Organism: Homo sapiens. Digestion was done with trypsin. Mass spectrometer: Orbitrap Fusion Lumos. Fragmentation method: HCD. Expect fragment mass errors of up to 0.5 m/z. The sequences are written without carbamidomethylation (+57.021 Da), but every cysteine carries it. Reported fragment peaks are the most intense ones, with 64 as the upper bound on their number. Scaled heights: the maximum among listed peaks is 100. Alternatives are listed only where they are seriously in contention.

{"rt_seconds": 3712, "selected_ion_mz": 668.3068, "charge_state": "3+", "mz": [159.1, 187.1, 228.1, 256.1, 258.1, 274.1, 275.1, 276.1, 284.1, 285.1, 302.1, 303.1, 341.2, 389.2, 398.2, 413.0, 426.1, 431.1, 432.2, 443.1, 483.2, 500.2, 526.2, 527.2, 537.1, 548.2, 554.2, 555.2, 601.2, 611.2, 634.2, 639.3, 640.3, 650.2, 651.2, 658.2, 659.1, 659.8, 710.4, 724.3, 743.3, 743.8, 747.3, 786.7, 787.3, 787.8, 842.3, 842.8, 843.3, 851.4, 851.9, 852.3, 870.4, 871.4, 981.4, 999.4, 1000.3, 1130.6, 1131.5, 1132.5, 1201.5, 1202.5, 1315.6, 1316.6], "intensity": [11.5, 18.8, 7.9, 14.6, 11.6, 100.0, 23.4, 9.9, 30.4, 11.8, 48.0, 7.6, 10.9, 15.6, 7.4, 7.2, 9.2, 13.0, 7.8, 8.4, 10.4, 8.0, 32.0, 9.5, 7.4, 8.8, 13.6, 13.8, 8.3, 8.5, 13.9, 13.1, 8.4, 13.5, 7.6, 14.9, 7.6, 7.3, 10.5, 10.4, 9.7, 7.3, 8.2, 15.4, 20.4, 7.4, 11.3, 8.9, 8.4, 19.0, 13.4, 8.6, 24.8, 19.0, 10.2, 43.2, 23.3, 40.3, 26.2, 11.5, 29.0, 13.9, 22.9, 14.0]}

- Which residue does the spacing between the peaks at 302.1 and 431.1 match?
  The gap comes to 129.0. The residue that fits is glutamate (E), residue mass 129.0.

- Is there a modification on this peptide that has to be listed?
  No, none to report.

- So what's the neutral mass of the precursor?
  Computed: 2001.899 Da. Method: (m/z − 1.00728) × 3.

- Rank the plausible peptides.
  * DWESGLNAMECALHLEK (firm)

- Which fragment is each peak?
  y2: 276.1
y3: 389.2
y4: 526.2
y5: 639.3
y6: 710.4
y7: 870.4
y8: 999.4
y9: 1130.6
y10: 1201.5
y10^2+: 601.2
y11: 1315.6
y11^2+: 658.2
y13^2+: 743.3
y14^2+: 787.3
y15^2+: 851.4
b2: 302.1
b3: 431.1
y2-18: 258.1
y8-18: 981.4
b2-18: 284.1
b3-18: 413.0
a2: 274.1
y8^2+ or b4-18: 500.2
imm. W: 159.1
y4 isotope: 527.2
y8 isotope: 1000.3
y9 isotope: 1131.5
y10 isotope: 1202.5
y11 isotope: 1316.6

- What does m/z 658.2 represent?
  At m/z 658.2: y11^2+, corresponding to the last 11 residues (NAMECALHLEK), charge 2+.

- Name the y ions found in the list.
  y2, y3, y4, y5, y6, y7, y8, y9, y10, y11, y13, y14 and y15.